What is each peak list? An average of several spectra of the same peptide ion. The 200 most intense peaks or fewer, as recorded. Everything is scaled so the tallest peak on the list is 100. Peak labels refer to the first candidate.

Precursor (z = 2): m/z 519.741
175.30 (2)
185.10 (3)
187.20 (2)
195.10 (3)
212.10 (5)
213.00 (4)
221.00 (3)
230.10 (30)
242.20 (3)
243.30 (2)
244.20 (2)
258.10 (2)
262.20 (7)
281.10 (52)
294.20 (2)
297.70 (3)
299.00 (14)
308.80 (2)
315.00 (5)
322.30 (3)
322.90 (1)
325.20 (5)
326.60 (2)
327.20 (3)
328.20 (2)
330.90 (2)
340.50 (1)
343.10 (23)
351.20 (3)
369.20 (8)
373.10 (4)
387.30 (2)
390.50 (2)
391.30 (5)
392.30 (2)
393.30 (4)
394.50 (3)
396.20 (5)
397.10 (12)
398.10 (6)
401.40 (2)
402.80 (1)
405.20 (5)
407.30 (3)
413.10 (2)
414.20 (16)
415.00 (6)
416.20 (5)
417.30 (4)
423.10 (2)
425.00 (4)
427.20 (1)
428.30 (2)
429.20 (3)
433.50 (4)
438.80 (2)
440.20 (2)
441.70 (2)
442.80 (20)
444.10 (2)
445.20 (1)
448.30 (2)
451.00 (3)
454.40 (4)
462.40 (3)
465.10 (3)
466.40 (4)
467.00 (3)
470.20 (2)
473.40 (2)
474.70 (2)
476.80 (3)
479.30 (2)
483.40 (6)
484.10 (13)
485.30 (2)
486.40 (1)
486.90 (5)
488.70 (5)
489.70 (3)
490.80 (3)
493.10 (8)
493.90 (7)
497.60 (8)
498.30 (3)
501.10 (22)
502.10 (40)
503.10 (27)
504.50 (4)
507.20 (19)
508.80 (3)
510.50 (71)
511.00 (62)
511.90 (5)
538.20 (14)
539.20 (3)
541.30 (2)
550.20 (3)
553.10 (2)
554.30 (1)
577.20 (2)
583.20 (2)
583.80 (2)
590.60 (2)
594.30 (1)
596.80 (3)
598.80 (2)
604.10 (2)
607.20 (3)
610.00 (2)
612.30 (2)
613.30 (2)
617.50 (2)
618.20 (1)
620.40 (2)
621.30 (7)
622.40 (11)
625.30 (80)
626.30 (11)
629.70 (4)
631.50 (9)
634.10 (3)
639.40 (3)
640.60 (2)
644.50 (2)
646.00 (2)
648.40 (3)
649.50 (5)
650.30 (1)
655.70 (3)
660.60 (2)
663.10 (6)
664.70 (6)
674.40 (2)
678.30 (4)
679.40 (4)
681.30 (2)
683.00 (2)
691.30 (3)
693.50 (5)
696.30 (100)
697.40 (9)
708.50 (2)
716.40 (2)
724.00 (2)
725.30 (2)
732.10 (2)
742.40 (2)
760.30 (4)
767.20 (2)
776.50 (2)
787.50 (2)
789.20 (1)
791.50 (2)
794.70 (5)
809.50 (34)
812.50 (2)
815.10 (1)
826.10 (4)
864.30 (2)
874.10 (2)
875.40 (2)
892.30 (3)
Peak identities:
262.20	y2 +DK
538.20	y4 +FE
625.30	y5 +S
696.30	y6 +A
809.50	y7 +L
230.10	b2 +DN
343.10	b3 +L
414.20	b4 +A
501.10	b5 +S
892.30	b8 +FED
678.30	y6-H2O
212.10	b2-H2O
397.10	b4-NH3
484.10	b5-NH3
760.30	b7-NH3
510.50	p-H2O++
485.30	b5-NH3 iso1
539.20	y4 iso1
626.30	y5 iso1
697.40	y6 iso1
Ranked matches:
1. DNLASFEDK, very high, 99%
Modifications: none; Protein: U1 snRNP-associated protein usp106 (usp106, Q9USM4); Position in protein: 249-257; Species: Schizosaccharomyces pombe; Residues whose order the peaks leave open: D1-N2, F6-E7

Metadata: The biological material was derived from Schizosaccharomyces pombe. Peptides were fragmented with CID. Expect fragment mass errors of up to 0.5 m/z.